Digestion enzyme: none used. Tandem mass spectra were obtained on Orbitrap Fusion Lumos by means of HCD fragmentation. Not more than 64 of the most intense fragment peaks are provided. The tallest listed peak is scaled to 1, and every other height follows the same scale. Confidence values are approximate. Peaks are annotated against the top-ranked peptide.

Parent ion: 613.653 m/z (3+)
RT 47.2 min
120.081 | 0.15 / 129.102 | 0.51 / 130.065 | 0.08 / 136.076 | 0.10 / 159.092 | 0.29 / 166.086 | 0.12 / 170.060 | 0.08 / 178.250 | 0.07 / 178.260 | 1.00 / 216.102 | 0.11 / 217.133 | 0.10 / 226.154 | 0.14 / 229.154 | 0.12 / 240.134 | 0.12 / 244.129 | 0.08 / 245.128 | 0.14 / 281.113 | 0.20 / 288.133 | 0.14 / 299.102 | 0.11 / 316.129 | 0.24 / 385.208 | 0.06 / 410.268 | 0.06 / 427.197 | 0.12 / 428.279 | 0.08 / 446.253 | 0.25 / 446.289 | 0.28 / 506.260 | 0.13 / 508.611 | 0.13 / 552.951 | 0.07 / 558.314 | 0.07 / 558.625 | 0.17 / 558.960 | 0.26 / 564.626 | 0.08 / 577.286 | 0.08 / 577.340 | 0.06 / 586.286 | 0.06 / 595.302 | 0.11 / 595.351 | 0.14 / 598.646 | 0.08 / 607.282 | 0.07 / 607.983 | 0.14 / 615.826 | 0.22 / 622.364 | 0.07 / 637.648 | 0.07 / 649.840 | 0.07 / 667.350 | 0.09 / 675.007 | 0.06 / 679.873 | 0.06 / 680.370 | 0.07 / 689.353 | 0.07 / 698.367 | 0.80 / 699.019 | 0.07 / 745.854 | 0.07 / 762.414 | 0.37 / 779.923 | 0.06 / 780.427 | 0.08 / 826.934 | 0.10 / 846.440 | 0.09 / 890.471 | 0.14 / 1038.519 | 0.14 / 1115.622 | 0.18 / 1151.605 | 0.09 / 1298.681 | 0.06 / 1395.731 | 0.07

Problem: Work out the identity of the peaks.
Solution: y1 +F 166.086, y2 +D 281.113, y4 +PK 506.260, y9 1038.519, y10 +I 1151.605, y11 +F 1298.681, y11^2 649.840, y12 +P 1395.731, y12^2 698.367, y13^2 +K 762.414, y13^3 508.611, y14^2 +E 826.934, b2 +WE 316.129, b11^2 667.350, b13^2 +PK 779.923, y7-H2O 846.440, b3-NH3 427.197, a2 288.133, imm. F 120.081, imm. W 159.092, b13^2 iso1 780.427

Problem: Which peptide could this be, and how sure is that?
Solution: WEKPFISSRTTPKDF, probability 0.99